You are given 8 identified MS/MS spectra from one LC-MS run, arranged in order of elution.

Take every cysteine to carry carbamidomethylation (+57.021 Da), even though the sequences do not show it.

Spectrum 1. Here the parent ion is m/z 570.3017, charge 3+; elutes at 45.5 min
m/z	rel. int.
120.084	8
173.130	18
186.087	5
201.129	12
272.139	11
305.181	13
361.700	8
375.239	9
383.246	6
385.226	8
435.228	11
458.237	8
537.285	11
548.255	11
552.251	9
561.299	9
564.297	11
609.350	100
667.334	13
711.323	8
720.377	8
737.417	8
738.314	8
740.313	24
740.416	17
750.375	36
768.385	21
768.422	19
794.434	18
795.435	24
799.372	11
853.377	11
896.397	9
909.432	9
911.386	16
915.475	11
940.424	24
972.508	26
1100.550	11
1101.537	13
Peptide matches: {"DRLPAGGTFGQPHSLR": "highly likely"}
Calculated mass: 1707.8805 Da
Species: Fasciola hepatica
Stretches of unproven order: D1-R2, P4-T8, P12-H13, S14-R16
Annotated peaks: 375.239: y3, 609.350: y5, 305.181: y5²⁺, 737.417: y6, 794.434: y7, 272.139: b2, 385.226: b3, 768.385: b8, 915.475: b9, 458.237: b9²⁺, 972.508: b10, 1100.550: b11, 720.377: y6-NH3, 750.375: b8-H2O, 740.416: a8, 564.297: precursor-H2O³⁺, 186.087: internal-GQ, 120.084: F immonium

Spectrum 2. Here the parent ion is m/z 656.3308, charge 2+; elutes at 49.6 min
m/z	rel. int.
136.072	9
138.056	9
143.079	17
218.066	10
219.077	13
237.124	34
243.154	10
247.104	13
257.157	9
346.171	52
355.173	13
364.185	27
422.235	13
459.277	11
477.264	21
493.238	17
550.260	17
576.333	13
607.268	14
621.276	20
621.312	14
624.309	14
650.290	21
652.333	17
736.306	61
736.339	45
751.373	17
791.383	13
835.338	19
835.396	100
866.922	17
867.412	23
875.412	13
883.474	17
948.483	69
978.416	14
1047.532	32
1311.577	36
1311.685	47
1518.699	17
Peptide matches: {"YTVLVDAGSSGSR": "almost certain"}
Calculated mass: 1310.6466 Da
Species: Fasciola hepatica
Stretches of unproven order: Y1-T2, D6-A7, S9-R13
Annotated peaks: 493.238: y5, 550.260: y6, 835.396: y9, 948.483: y10, 1047.532: y11, 364.185: b3, 477.264: b4, 576.333: b5, 247.104: b2-H2O, 346.171: b3-H2O, 237.124: a2

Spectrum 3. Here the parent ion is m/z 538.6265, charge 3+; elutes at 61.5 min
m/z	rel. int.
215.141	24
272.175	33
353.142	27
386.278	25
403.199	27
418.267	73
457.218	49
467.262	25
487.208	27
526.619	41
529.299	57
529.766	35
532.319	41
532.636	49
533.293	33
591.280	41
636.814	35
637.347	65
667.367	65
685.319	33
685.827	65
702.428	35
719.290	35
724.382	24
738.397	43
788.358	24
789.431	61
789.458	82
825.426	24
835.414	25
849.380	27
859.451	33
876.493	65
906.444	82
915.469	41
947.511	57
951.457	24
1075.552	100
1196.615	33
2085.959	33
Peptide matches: {"TPLHFAASSGNLATVK": "highly likely"}
Calculated mass: 1612.8573 Da
Species: Fasciola hepatica
Stretches of unproven order: T1-A6, G10-L12, A13-K16
Annotated peaks: 418.267: y4, 702.428: y7, 789.458: y8, 876.493: y9, 947.511: y10, 667.367: b6, 738.397: b7, 825.426: b8, 1196.615: b12, 859.451: y9-NH3, 951.457: b10-H2O, 532.636: precursor-H2O³⁺, 637.347: internal-PLHFAA

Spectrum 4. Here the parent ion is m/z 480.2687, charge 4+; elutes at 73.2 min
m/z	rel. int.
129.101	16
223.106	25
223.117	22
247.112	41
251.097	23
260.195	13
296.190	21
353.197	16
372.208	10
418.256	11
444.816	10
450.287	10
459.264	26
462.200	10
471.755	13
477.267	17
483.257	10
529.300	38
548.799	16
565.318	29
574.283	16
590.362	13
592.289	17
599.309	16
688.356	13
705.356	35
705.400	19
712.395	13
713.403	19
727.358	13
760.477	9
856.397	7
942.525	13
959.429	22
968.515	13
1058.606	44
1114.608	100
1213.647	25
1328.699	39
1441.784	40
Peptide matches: {"LLSYLDVGPEAKEDKLK": "highly likely"}
Calculated mass: 1917.0459 Da
Species: Fasciola hepatica
Stretches of unproven order: L1-Y4, D6-V7, P9-K15, L16-K17
Annotated peaks: 260.195: y2, 529.300: y9²⁺, 353.197: y9³⁺, 1114.608: y10, 372.208: y10³⁺, 1328.699: y12, 1441.784: y13, 477.267: b4, 590.362: b5, 129.101: y1-H2O, 942.525: y8-H2O, 548.799: y10-H2O²⁺, 712.395: y13-H2O²⁺, 459.264: b4-H2O

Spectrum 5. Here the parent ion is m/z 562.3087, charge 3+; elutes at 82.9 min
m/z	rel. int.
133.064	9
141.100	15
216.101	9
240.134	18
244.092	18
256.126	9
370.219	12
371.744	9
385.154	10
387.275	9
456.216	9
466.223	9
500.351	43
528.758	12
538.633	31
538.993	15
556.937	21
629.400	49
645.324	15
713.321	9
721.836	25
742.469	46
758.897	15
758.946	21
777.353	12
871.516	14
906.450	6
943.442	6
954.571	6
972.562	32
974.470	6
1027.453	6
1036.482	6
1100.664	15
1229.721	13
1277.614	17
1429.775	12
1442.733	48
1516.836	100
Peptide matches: {"APSAEEKTELEIVLR": "almost certain"}
Calculated mass: 1683.9043 Da
Species: Fasciola hepatica
Stretches of unproven order: A1-P2, A4-E5, V13-R15
Annotated peaks: 387.275: y3, 500.351: y4, 629.400: y5, 742.469: y6, 371.744: y6²⁺, 871.516: y7, 972.562: y8, 1100.664: y9, 1229.721: y10, 1429.775: y12, 1516.836: y13, 256.126: b3, 456.216: b5, 943.442: b9, 528.758: b10²⁺, 954.571: y8-H2O, 141.100: a2

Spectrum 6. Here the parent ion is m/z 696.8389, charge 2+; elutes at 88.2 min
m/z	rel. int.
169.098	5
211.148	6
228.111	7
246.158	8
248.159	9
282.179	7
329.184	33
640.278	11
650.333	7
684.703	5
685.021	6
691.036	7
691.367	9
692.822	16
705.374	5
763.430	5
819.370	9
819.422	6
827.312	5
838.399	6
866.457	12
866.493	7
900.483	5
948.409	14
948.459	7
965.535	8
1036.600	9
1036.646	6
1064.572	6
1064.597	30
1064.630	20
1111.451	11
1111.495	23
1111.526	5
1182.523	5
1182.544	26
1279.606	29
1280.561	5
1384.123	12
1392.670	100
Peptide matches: {"LPAYENCWLAR": "highly likely"}
Calculated mass: 1391.6656 Da
Species: Fasciola hepatica
Stretches of unproven order: E5-L9, A10-R11
Annotated peaks: 246.158: y2, 948.459: y7, 1111.495: y8, 1182.544: y9, 1279.606: y10, 211.148: b2, 282.179: b3

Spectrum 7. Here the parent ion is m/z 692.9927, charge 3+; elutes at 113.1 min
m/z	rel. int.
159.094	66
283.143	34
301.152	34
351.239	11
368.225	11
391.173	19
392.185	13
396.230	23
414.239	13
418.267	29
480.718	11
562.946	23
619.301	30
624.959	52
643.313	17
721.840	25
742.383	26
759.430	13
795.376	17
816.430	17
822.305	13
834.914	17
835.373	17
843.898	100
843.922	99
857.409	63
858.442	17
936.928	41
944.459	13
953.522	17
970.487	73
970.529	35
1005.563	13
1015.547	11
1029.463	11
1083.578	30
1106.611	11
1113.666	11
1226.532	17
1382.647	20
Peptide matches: {"GFWPFMNEDHGNQVLTGK": "highly likely"}
Calculated mass: 2075.9523 Da
Species: Fasciola hepatica
Stretches of unproven order: G1-F2, M6-D9, H10-G11, N12-V14, L15-K18
Annotated peaks: 418.267: y4, 759.430: y7, 953.522: y9, 721.840: y13²⁺, 795.376: y14²⁺, 843.898: y15²⁺, 936.928: y16²⁺, 624.959: y16³⁺, 391.173: b3, 835.373: y15-NH3²⁺, 159.094: W immonium

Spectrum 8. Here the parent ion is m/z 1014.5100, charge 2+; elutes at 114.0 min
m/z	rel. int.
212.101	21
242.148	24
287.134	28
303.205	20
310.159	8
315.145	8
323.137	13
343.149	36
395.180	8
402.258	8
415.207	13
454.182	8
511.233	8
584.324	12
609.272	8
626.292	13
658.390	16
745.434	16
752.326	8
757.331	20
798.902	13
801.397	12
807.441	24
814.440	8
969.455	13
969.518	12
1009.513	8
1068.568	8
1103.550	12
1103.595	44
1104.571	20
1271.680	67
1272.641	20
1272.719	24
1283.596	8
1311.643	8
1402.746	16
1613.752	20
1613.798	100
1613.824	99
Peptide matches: {"[Acetyl]-MLQPNMPAPNFSGQAVVGK": "highly likely"}
Calculated mass: 2026.9969 Da
Stretches of unproven order: M1-Q3, P4-N5, P7-A8, P9-F11, G13-V16, V17-K19
Annotated peaks: 303.205: y3, 658.390: y7, 745.434: y8, 1103.595: y11, 1271.680: y13, 1613.798: y16, 415.207: b3, 626.292: b5, 757.331: b6, 1283.596: b11, 798.902: y16-NH3²⁺, 609.272: b5-NH3, 511.233: internal-PNMPA

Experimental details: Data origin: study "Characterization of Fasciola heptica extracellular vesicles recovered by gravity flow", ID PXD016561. The sample was sourced from Fasciola hepatica. Extracellular vesicles from 5 h adult worm excretory-secretory culture, concentrated by gravity flow dialysis (1000 kDa) and 0.2 µm filtered; in-solution trypsin digestion, C18 stage tip, nanoLC-ESI-MS/MS on Orbitrap Fusion, Mascot/Scaffold search. Experimental condition: material: extracellular vesicles from excretory-secretory products; time: adult stage, 5 h culture; extract: gravity flow dialysis isolation. The digest was prepared with trypsin.